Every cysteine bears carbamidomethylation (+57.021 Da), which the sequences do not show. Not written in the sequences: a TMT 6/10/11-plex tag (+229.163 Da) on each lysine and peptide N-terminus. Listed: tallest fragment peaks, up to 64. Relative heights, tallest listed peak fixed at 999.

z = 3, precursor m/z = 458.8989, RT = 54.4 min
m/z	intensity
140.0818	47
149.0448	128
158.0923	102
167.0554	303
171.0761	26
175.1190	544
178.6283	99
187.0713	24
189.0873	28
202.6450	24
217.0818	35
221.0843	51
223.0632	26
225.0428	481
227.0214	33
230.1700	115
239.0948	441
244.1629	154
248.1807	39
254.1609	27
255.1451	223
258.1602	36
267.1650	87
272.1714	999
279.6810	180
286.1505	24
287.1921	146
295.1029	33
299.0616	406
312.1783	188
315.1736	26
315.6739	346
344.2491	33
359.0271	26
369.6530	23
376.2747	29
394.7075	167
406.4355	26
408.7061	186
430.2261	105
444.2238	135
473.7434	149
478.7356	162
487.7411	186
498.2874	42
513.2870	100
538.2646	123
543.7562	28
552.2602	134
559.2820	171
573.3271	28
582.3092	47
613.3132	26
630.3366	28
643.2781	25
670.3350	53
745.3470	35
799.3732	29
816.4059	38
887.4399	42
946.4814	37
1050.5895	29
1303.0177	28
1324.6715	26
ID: REDGEASEPR
Confidence: 0.99
Intensity explained: 49%
Bond coverage: 7 of 9
Protein match: Chloride intracellular channel protein 6 (CLIC6, Q96NY7)
Position in protein: 436-445
Species: Homo sapiens
Stretches of unproven order: R1-E2, G4-E5
Fragment annotation: y2+ (272.1714), y1+ (175.1190), b3++ (315.6739), y2-NH3+ (255.1451), b7++ (487.7411), b5++ (408.7061), y5+ (559.2820), b7-H2O++ (478.7356), b6++ (444.2238), b8++ (552.2602), tag ion (230.1700), y1-NH3+ (158.0923), b4-NH3+ (670.3350), b2-NH3+ (498.2874), b6+ (887.4399), b5+ (816.4059), b2++ (258.1602), y7+ (745.3470), SE internal (217.0818), b5-NH3+ (799.3732), b3+ (630.3366), SE-CO internal (189.0873), y2-H2O+ (254.1609), b3-NH3+ (613.3132), GE internal (187.0713)

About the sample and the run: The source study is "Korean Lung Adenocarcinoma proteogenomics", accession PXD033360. Origin (species): Homo sapiens. Experimental condition: material: lung tissue; clinical group: never-smoker lung adenocarcinoma without EGFR or ALK alteration; extract: tryptic peptides, high-pH reversed-phase fraction, global proteome; fraction: 10. Peptides were produced with trypsin as the protease. Note that the data were acquired on Q Exactive with HCD fragmentation.